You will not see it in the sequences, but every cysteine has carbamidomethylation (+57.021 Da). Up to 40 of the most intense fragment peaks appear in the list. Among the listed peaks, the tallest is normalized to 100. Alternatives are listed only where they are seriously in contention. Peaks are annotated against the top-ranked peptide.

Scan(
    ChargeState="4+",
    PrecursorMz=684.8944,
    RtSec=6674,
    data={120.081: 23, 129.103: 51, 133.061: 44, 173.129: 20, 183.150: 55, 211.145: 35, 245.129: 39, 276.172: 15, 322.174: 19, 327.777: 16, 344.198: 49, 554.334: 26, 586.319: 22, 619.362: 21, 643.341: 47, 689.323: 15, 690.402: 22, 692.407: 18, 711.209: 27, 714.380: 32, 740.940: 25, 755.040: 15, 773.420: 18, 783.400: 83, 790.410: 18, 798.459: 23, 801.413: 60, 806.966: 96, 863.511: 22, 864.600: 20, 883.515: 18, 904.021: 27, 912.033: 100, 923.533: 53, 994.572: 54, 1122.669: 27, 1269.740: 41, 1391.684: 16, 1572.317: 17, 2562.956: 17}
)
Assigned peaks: 133.06 is y1 +N, 923.53 is y8, 994.57 is y9 +A, 1122.67 is y10 +K, 1269.74 is y11 +F, 806.97 is y14++ +PFV, 863.51 is y15++ +L, 912.03 is y16++ +P, 586.32 is b6, 643.34 is b7 +G, 322.17 is b7++, 714.38 is b8 +A, 801.41 is b9 +S, 798.46 is y14-NH3++, 783.40 is b9-H2O, 773.42 is a9, 183.15 is internal-LP-CO, 211.15 is internal-LP, 245.13 is internal-PF, 276.17 is internal-FK, 344.20 is internal-PFV, 554.33 is internal-PLPFV, 619.36 is internal-PFVFK, 690.40 is internal-PFVFKA, 692.41 is internal-PIRPDL, 120.08 is F immonium
Suggested sequence: KSEAVAGASLPLPFVFKAPIRPDLVN
Confidence: 0.90
Molecular formula: C128H206N32O34; Monoisotopic mass: 2735.5374 Da; Share of listed intensity explained: 78%; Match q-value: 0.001; Protein: 60S ribosomal protein L4 (LOC113508986, A0A7E5X5U8); Taxon: Trichoplusia ni; Observed mass: 2735.548 Da; Order taken from the database: K1-A6, P13-V15, P19-V25

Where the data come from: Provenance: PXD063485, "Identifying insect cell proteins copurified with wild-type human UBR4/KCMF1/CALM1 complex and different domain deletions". The sample material stems from Trichoplusia ni. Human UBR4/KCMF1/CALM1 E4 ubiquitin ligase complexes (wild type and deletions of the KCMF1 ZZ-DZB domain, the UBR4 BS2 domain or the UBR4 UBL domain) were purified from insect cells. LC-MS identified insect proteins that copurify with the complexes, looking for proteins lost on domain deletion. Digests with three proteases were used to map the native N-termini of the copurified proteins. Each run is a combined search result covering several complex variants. Sample details: strain: High Five cells; material: purified recombinant human UBR4/KCMF1/CALM1 complex with copurified insect proteins; extract: HisTrap affinity and size-exclusion purification. Protein cleavage by Asp-N. Instrument: Orbitrap Exploris 480 (fragmentation by HCD).